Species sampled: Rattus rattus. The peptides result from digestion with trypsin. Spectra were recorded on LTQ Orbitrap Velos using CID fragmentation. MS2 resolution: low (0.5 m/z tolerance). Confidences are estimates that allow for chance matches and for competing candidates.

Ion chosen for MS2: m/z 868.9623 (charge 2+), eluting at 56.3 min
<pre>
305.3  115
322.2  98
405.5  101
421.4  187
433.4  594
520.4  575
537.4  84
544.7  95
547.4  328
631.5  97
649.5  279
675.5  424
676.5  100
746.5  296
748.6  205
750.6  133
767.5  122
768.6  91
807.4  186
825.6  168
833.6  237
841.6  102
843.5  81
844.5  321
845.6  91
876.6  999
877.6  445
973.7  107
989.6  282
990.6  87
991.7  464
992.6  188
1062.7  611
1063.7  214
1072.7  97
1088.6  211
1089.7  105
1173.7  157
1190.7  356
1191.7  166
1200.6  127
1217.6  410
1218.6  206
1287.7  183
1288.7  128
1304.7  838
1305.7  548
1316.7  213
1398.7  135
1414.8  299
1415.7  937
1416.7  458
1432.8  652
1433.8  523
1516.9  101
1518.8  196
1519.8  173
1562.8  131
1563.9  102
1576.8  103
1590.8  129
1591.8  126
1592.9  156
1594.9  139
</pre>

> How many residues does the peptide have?
It contains 12 residues.

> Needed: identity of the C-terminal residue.
R (arginine).

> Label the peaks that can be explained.
305.3: y2-NH3
322.2: y2
405.5: a1
421.4: y3
433.4: b1
520.4: y4
547.4: b2
631.5: y5-H2O
649.5: y5
675.5: b3
676.5: b3 13C
746.5: b4
748.6: y6
833.6: a5
843.5: b5-H2O
844.5: b5-NH3
845.6: b5-NH3 13C
876.6: y7
877.6: y7 13C
989.6: b6
990.6: b6 13C
991.7: y8
992.6: y8 13C
1062.7: y9
1063.7: y9 13C
1088.6: b7
1089.7: b7 13C
1190.7: y10
1191.7: y10 13C
1200.6: b8-NH3
1217.6: b8
1218.6: b8 13C
1287.7: y11-NH3
1288.7: y11-NH3 13C
1304.7: y11
1305.7: y11 13C
1316.7: b9
1398.7: b10-NH3
1415.7: b10
1416.7: b10 13C
1562.8: b11
1563.9: b11 13C

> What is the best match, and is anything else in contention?
1. [iTRAQ8plex]-QNQADQVEVVFR	very high

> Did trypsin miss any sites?
None.

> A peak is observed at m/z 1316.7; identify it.
mz=1316.7; ion=b9; description=the first 9 residues (QNQADQVEV), charge 1+

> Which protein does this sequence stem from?
Mitochondrial ribosomal protein S30 (Mrps30, A0A8I6AUY4, Rattus norvegicus), residues 333 to 344.